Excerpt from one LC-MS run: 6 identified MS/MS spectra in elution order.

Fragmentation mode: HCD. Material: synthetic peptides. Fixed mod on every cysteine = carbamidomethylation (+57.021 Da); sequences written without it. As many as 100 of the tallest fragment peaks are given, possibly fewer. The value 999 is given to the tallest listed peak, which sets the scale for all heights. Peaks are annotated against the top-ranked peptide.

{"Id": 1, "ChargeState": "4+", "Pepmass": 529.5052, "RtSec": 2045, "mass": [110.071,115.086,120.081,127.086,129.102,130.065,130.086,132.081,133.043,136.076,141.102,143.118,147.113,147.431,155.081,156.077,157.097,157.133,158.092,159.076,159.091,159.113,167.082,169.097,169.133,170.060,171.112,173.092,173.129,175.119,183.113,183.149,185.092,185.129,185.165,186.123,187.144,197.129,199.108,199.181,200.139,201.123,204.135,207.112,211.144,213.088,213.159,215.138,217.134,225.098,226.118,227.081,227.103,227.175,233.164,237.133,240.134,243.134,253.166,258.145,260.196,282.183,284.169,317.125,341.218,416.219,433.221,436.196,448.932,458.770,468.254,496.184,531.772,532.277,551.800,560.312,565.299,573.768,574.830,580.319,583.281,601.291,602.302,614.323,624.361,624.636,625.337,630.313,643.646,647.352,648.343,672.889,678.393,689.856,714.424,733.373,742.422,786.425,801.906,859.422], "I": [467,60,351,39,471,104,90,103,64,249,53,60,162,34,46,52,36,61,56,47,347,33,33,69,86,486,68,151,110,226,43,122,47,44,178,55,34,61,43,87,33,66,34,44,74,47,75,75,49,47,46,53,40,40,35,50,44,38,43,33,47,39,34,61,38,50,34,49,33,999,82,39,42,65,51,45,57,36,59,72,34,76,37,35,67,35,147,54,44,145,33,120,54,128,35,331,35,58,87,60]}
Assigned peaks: 175.119 [y1+ +R] | 560.312 [y6+] | 647.352 [y7+ +S] | 458.770 [y9++ +LR] | 551.800 [y11++ +AD] | 625.337 [y12++ +F] | 689.856 [y13++ +E] | 733.373 [y14++ +S] | 801.906 [y15++ +H] | 859.422 [y16++ +D] | 624.636 [y18+++ +GP] | 643.646 [y19+++ +G] | 158.092 [y1-NH3+] | 630.313 [y7-NH3+] | 786.425 [y8-NH3+] | 240.134 [int GVT-H2O] | 258.145 [int GVT] | 110.071 [imm H] | 120.081 [imm F] | 159.091 [imm W]
Best candidate: WGGPDHSEFADLRSGVTGAR (confidence 0.99)
Observed mass: 2113.992 Da

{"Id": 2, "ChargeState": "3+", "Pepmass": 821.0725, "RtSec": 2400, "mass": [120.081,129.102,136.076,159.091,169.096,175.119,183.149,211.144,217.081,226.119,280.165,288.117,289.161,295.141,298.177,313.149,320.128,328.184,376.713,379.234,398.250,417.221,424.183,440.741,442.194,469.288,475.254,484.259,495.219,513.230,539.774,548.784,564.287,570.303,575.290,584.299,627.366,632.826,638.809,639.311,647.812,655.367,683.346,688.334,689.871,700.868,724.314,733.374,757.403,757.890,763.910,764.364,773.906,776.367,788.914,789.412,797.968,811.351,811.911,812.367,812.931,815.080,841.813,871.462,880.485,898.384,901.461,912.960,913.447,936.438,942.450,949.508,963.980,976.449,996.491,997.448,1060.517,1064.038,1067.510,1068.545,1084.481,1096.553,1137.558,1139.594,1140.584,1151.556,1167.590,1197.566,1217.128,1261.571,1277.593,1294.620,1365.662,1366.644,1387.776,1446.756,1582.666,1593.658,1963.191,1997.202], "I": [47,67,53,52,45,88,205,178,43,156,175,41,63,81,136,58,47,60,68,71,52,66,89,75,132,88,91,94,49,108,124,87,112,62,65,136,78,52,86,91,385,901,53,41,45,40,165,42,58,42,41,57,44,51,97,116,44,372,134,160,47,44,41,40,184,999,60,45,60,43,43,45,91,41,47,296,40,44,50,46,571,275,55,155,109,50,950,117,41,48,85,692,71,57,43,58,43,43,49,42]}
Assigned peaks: 175.119 [y1+ +R] | 289.161 [y2+ +N] | 417.221 [y3+ +Q] | 564.287 [y4+ +F] | 724.314 [y5+ +C] | 811.351 [y6+ +S] | 898.384 [y7+ +S] | 997.448 [y8+ +V] | 1084.481 [y9+ +S] | 1197.566 [y10+ +L] | 1294.620 [y11+ +P] | 647.812 [y11++] | 1365.662 [y12+ +A] | 398.250 [b3+ +RLQ] | 469.288 [b4+ +A] | 655.367 [b5+ +W] | 328.184 [b5++] | 376.713 [b6++ +P] | 880.485 [b7+ +Q] | 440.741 [b7++] | 484.259 [b8++ +S] | 1096.553 [b9+ +E] | 548.784 [b9++] | 1167.590 [b10+ +A] | 584.299 [b10++] | 632.826 [b11++ +P] | 1277.593 [y11-NH3+] | 638.809 [y11-H2O++] | 949.508 [b8-H2O+] | 475.254 [b8-H2O++] | 539.774 [b9-H2O++] | 575.290 [b10-H2O++] | 1446.756 [b13-H2O+] | 773.906 [b14-NH3++] | 1139.594 [a10+] | 169.096 [int AP] | 183.149 [int PL-CO] | 211.144 [int PL] | 217.081 [int SE] | 226.119 [int PQ] | 280.165 [int PLS-H2O] | 288.117 [int SEA] | 295.141 [int PQS-H2O] | 298.177 [int PLS] | 313.149 [int PQS] | 442.194 [int PQSE] | 513.230 [int PQSEA] | 120.081 [imm F] | 159.091 [imm W] | 639.311 [y11-H2O++ 13C]
Best candidate: RLQAWPQSEAPLSVSSCFQNR (confidence 0.99)
Observed mass: 2460.196 Da

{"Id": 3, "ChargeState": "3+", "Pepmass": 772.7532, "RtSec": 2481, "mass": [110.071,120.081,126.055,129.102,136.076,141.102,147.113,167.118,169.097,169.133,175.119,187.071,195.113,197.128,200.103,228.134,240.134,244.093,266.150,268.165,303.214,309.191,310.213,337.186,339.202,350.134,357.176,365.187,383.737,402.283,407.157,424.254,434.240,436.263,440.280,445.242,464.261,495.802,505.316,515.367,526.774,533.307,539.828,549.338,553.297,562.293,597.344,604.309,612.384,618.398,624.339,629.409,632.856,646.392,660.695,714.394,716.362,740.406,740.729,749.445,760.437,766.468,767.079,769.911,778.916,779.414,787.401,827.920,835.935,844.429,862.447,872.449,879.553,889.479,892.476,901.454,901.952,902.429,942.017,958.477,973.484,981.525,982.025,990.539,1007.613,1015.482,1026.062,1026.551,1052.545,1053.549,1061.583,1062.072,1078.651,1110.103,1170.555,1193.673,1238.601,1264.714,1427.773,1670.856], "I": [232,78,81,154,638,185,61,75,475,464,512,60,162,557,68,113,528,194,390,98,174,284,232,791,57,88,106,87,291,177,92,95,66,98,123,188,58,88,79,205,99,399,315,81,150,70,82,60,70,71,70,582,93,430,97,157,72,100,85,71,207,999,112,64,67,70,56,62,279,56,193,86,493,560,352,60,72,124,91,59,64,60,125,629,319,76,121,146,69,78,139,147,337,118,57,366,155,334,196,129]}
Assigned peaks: 175.119 [y1+ +R] | 303.214 [y2+ +K] | 402.283 [y3+ +V] | 515.367 [y4+ +L] | 629.409 [y5+ +N] | 766.468 [y6+ +H] | 383.737 [y6++] | 879.553 [y7+ +L] | 440.280 [y7++] | 1007.613 [y8+ +Q] | 1078.651 [y9+ +A] | 539.828 [y9++] | 1193.673 [y10+ +D] | 597.344 [y10++] | 1264.714 [y11+ +A] | 632.856 [y11++] | 1427.773 [y12+ +Y] | 714.394 [y12++] | 778.916 [y13++ +E] | 1670.856 [y14+ +N] | 835.935 [y14++] | 892.476 [y15++ +I] | 942.017 [y16++ +V] | 990.539 [y17++ +P] | 1026.062 [y18++ +A] | 1061.583 [y19++ +A] | 1110.103 [y20++ +P] | 740.406 [y20+++] | 195.113 [b2+ +PP] | 266.150 [b3+ +A] | 337.186 [b4+ +A] | 434.240 [b5+ +P] | 533.307 [b6+ +V] | 646.392 [b7+ +I] | 760.437 [b8+ +N] | 889.479 [b9+ +E] | 1052.545 [b10+ +Y] | 1238.601 [b12+ +AD] | 844.429 [b16++] | 901.454 [b17++ +N] | 612.384 [y5-NH3+] | 749.445 [y6-NH3+] | 495.802 [y8-NH3++] | 769.911 [y13-H2O++] | 981.525 [y17-H2O++] | 982.025 [y17-NH3++] | 872.449 [b9-NH3+] | 167.118 [a2+] | 309.191 [a4+] | 505.316 [a6+] | 618.398 [a7+] | 767.079 [precursor-NH3+++] | 141.102 [int PA-CO] | 169.097 [int PA] | 169.133 [int PV-CO] | 187.071 [int AD] | 197.128 [int PV] | 200.103 [int AQ] | 228.134 [int IN] | 240.134 [int PAA] | 244.093 [int NE] | 268.165 [int APV] | 310.213 [int PVI] | 339.202 [int AAPV] | 350.134 [int YAD] | 357.176 [int INE] | 407.157 [int NEY] | 424.254 [int PVIN] | 464.261 [int HNLV] | 549.338 [int PAAPVI] | 553.297 [int PVINE] | 716.362 [int PVINEY] | 110.071 [imm H] | 136.076 [imm Y] | 779.414 [y13++ 13C] | 901.952 [b17++ 13C] | 1053.549 [b10+ 13C]
Best candidate: PPAAPVINEYADAQLHNLVKR (confidence 0.99)
Observed mass: 2315.238 Da

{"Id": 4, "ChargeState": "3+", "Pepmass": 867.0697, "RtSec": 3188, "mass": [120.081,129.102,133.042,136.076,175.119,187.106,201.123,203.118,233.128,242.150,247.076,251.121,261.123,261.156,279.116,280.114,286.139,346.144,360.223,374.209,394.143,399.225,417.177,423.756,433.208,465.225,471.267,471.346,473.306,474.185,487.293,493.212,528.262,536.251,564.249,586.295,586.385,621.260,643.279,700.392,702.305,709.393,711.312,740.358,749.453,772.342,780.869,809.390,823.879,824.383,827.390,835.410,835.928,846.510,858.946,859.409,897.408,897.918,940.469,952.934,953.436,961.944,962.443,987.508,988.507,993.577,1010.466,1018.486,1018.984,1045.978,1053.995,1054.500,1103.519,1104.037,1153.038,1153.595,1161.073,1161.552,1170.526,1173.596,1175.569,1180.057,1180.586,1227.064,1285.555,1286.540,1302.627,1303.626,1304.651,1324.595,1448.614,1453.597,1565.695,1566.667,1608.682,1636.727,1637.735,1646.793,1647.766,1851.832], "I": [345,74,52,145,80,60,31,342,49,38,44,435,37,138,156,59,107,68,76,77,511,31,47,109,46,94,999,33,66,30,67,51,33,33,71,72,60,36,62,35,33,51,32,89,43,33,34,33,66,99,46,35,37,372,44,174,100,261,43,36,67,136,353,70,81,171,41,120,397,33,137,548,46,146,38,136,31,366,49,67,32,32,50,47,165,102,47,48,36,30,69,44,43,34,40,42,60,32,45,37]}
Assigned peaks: 175.119 [y1+ +R] | 374.209 [y3+ +AQ] | 471.267 [y4+ +P] | 586.295 [y5+ +D] | 859.409 [y7+ +CL] | 987.508 [y8+ +K] | 1173.596 [y9+ +W] | 1302.627 [y10+ +E] | 823.879 [y13++ +SQE] | 897.408 [y14++ +F] | 961.944 [y15++ +E] | 1018.486 [y16++ +I] | 1053.995 [y17++ +A] | 1103.519 [y18++ +V] | 279.116 [b2+ +FM] | 394.143 [b3+ +D] | 493.212 [b4+ +V] | 564.249 [b5+ +A] | 953.436 [b8+ +IEF] | 952.934 [y15-H2O++] | 251.121 [a2+] | 536.251 [a5+] | 286.139 [int DVA] | 346.144 [int MDV] | 399.225 [int DVAI] | 417.177 [int MDVA] | 474.185 [int SQEE] | 120.081 [imm F] | 133.042 [imm C(cam)] | 824.383 [y13++ 13C] | 988.507 [y8+ 13C] | 1303.626 [y10+ 13C]
Best candidate: FMDVAIEFSQEEWKCLDPAQR (confidence 0.99)
Observed mass: 2598.187 Da

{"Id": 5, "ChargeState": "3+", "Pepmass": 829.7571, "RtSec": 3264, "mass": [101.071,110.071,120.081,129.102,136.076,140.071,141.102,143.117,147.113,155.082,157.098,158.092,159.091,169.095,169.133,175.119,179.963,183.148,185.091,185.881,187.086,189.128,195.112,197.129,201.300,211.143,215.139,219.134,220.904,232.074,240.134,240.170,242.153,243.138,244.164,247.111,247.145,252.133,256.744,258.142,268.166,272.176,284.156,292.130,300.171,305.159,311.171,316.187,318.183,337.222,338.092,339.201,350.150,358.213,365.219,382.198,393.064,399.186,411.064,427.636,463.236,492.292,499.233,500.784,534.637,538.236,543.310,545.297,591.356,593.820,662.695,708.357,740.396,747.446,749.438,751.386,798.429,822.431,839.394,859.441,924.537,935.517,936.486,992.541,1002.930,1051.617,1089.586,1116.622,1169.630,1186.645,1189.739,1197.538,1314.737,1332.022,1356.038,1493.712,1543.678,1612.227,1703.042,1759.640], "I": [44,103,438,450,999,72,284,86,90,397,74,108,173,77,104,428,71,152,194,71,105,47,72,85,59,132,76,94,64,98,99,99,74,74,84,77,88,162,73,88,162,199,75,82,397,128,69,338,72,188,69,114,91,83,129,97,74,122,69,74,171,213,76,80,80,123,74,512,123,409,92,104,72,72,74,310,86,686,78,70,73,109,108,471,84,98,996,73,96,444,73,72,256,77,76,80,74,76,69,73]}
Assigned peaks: 175.119 [y1+ +R] | 492.292 [y4+ +GIF] | 591.356 [y5+ +V] | 751.386 [y6+ +C] | 822.431 [y7+ +A] | 935.517 [y8+ +I] | 992.541 [y9+ +G] | 1089.586 [y10+ +P] | 545.297 [y10++] | 1186.645 [y11+ +P] | 593.820 [y11++] | 300.171 [b2+ +IW] | 463.236 [b3+ +Y] | 158.092 [y1-NH3+] | 305.159 [y2-NH3+] | 1169.630 [y11-NH3+] | 272.176 [a2+] | 129.102 [int VG-CO] | 155.082 [int PG] | 157.098 [int VG] | 195.112 [int PP] | 232.074 [int AC] | 252.133 [int PPG] | 268.166 [int PGI] | 318.183 [int GIF] | 339.201 [int PGIA] | 350.150 [int WY] | 365.219 [int PPGI] | 499.233 [int PGIAC] | 538.236 [int YMKD] | 120.081 [imm F] | 136.076 [imm Y] | 159.091 [imm W]
Best candidate: IWYMKDTSLYPPGIACVGIFR (confidence 0.99)
Observed mass: 2486.249 Da

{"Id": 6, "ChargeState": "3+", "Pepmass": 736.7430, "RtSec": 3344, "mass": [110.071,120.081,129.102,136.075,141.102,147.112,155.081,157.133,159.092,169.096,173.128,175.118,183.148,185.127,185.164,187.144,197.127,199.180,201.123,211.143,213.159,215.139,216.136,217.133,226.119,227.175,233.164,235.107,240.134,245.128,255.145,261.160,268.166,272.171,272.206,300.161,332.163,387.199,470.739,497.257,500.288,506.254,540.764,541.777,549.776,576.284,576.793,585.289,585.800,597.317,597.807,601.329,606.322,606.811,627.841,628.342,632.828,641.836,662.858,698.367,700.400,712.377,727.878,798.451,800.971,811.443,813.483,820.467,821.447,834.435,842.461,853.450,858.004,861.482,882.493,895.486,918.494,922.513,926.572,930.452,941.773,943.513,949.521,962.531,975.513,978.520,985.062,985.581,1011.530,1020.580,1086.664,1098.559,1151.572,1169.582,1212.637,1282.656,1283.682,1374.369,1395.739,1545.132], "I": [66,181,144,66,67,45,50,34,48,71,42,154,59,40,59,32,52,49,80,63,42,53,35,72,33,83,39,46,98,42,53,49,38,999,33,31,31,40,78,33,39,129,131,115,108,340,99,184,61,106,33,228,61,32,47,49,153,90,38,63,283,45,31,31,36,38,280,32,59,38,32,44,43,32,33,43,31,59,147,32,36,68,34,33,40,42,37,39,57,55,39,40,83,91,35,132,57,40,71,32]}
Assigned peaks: 175.118 [y1+ +R] | 272.171 [y2+ +P] | 387.199 [y3+ +D] | 500.288 [y4+ +L] | 601.329 [y5+ +T] | 700.400 [y6+ +V] | 813.483 [y7+ +L] | 926.572 [y8+ +L] | 949.521 [y17++] | 985.062 [y18++ +A] | 1020.580 [y19++ +A] | 169.096 [b2+ +AP] | 240.134 [b3+ +A] | 506.254 [b10++] | 541.777 [b11++ +A] | 1169.582 [b12+ +S] | 585.289 [b12++] | 1282.656 [b13+ +L] | 641.836 [b13++] | 1395.739 [b14+ +L] | 698.367 [b14++] | 255.145 [y2-NH3+] | 497.257 [b10-H2O++] | 1151.572 [b12-H2O+] | 576.284 [b12-H2O++] | 632.828 [b13-H2O++] | 141.102 [a2+] | 157.133 [int LA-CO] | 173.128 [int SL-CO] | 185.127 [int LA] | 185.164 [int LV-CO] | 187.144 [int TL-CO] | 197.127 [int TL-H2O] | 199.180 [int LL-CO] | 201.123 [int SL] | 213.159 [int LV] | 215.139 [int TL] | 227.175 [int LL]
Best candidate: APAACARLAEASLLLVTLDPR (confidence 0.99)
Observed mass: 2207.207 Da